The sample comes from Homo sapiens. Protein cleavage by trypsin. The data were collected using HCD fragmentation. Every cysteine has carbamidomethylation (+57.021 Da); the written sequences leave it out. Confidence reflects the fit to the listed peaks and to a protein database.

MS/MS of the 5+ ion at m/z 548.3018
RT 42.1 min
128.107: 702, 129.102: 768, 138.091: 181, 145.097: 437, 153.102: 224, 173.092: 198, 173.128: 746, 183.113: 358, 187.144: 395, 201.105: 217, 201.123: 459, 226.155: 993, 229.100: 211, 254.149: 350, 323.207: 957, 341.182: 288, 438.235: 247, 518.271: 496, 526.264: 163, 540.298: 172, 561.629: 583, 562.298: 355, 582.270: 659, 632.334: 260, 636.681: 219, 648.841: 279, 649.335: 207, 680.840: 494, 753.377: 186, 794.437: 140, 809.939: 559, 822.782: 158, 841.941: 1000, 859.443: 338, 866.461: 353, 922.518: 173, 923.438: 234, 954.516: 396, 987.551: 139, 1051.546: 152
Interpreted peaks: {"y_4": 582.270, "y_8": 1051.546, "y_11²⁺": 680.840, "y_14²⁺": 841.941, "y_14³⁺": 561.629, "y_16²⁺": 954.516, "y_16³⁺": 636.681, "y_22³⁺": 822.782, "b_2": 201.123, "y_4-CH4SO": 518.271, "y_7-CH4SO": 859.443, "y_8-CH4SO": 987.551, "y_11-CH4SO²⁺": 648.841, "y_14-CH4SO²⁺": 809.939, "y_16-CH4SO²⁺": 922.518, "b_2-H2O": 183.113, "b_3-H2O": 254.149, "b_4-H2O": 341.182, "a_2": 173.128, "internal PKP": 323.207, "internal KPPD": 438.235}
Assignment: VTASSGITIPKPPKPPDKPLMPYM(ox)R
Reliability: 90%
Molecular formula: C124H205N31O34S2 | Precursor error: +0.7 ppm | Intensity explained: 59% | Cleavages seen: 7 of 24 | Protein: SWI/SNF-related matrix-associated actin-dependent regulator of chromatin subfamily E member 1 (SMARCE1, Q969G3) | Species: Homo sapiens | Order taken from the database: V1-T2, S4-I9, P10-K11, P12-K14, P15-D17, K18-M21, P22-R25